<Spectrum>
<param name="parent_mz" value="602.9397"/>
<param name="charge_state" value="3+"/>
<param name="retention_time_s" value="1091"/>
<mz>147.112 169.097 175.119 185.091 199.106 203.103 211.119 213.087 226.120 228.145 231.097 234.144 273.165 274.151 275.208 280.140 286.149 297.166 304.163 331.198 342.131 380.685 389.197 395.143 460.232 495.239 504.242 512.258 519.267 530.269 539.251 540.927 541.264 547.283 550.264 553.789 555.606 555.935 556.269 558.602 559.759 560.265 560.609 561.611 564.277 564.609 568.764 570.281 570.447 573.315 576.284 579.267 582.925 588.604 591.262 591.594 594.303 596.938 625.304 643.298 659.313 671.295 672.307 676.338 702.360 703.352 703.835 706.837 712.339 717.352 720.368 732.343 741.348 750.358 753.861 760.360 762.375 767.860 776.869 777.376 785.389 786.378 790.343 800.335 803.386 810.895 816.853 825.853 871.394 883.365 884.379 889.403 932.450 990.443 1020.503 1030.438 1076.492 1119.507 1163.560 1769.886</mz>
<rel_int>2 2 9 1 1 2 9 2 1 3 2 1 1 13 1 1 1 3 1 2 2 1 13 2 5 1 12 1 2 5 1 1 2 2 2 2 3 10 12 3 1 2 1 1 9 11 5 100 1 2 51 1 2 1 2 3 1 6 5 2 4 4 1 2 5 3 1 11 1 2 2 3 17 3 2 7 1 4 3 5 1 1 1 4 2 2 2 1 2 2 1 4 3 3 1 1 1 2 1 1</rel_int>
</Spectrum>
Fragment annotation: 175.119 y1, 203.103 internal ET-CO, 211.119 b2-NH3, 213.087 internal ET-H2O, 228.145 b2, 231.097 internal ET, 274.151 y4^2, 286.149 y2-H2O, 297.166 b3-H3PO4, 304.163 y2, 380.685 y6-NH3^2, 389.197 y6^2, 395.143 b3, 460.232 b4-H3PO4, 495.239 y8-H2O^2, 504.242 y8^2, 530.269 y4-NH3, 559.759 y9-H2O^2, 568.764 y9^2, 570.281 precursor-H3PO4^3, 573.315 b5-H3PO4, 596.938 precursor-H2O^3, 625.304 y10^2, 643.298 a5, 659.313 y5-NH3, 671.295 b5, 676.338 y5, 702.360 b6-H3PO4, 706.837 y11^2, 741.348 y12-H3PO4^2, 760.360 y6-NH3, 767.860 b13-H3PO4^2, 777.376 y6, 790.343 y12^2, 800.335 b6, 816.853 b13^2, 883.365 b7-H2O, 889.403 y7-NH3, 932.450 b8-H3PO4, 990.443 y8-NH3, 1030.438 b8, 1119.507 y9-NH3
Sequence: ARS[Phospho]YIETETESRER, high, 99%
PTMs: phosphorylation on S3
Monoisotopic mass: 1805.7945 Da
Precursor error: +1.5 ppm
Intensity explained: 61%
Cleavages seen: 10 of 13
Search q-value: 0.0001
Protein match: Ankyrin-2 (Ank2, Q8C8R3)
Protein positions: 3360-3373
Organism: Mus musculus
Residues the ladder does not order: A1-R2, T7-E8, S11-R12

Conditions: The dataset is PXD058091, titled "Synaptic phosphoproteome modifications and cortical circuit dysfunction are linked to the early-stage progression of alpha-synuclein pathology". The sample was obtained from Mus musculus. Experimental condition: strain: C57; material: sensorimotor cortex homogenate; treatment: monomeric alpha-synuclein (control); time: 3 months post-injection; extract: phosphopeptide enrichment (PolyMAC). Digested with trypsin. Acquisition: HCD on Orbitrap Fusion Lumos.